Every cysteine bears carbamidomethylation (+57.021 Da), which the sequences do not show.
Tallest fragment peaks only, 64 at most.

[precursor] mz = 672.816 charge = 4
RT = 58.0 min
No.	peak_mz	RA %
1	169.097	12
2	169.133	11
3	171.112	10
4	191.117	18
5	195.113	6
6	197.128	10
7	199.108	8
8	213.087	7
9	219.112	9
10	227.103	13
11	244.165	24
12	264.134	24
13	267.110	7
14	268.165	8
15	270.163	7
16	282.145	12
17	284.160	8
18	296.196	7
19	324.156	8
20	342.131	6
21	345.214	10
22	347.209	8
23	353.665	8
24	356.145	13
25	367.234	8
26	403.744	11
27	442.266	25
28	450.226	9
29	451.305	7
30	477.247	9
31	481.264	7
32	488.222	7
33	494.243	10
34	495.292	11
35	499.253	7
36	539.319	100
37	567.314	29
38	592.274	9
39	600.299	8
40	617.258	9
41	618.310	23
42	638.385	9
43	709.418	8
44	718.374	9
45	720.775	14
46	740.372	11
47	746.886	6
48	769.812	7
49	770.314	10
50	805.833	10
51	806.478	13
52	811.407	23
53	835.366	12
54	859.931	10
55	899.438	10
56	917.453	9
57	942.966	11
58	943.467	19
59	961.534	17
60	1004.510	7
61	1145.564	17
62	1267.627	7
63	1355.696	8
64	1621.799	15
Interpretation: FAKM(+15.99)PDEPEEPVVAVSSPAVPPPTK with an iron(III) ion in place of three protons (+52.911 Da) (unlocalised)
Estimated probability: 0.90
Species: Homo sapiens
Observed mass: 2687.235 Da
What each peak is:
345.214: y_3
442.266: y_4
539.319: y_5
270.163: y_5++
638.385: y_6
709.418: y_7
806.478: y_8
403.744: y_8++
219.112: b_2
347.209: b_3
494.243: b_4
353.665: b_6++
835.366: b_7
769.812: b_13++
567.314: y_12-NH3++
191.117: a_2
268.165: int. PAV
296.196: int. PVV
342.131: int. PDE
356.145: int. EPE
367.234: int. PVVA
770.314: b_13++ isotope

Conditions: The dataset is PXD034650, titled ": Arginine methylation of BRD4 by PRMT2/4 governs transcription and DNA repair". The sample comes from Homo sapiens. The study asks how PRMT2/4-mediated arginine methylation regulates BRD4 in transcription and DNA repair. Myc-BRD4 expressed in HEK293T cells was immunoprecipitated, gel-separated and digested to map arginine methylation sites by LC-MS/MS. Enzyme: trypsin. Instrument: Orbitrap Fusion Lumos; fragmentation: HCD.